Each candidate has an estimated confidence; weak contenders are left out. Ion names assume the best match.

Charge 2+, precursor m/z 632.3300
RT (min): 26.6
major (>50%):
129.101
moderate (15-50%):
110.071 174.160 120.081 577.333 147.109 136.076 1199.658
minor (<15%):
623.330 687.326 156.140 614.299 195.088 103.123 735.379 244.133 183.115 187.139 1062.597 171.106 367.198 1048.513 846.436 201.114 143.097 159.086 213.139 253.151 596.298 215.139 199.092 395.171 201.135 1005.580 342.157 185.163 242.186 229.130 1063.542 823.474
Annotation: 367.20 is y3 | 577.33 is y5 | 823.47 is y7 | 195.09 is b2 | 687.33 is b6 | 129.10 is y1-H2O | 1005.58 is y9-CH4SO | 1062.60 is y10-CH4SO | 623.33 is precursor-H2O++ | 110.07 is immonium H | 120.08 is immonium F | 136.08 is immonium Y
Proposed sequence: HGM[Oxidation]VFVPLGYK
Confidence in the match: leaning

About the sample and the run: Peptides were generated by digestion with trypsin.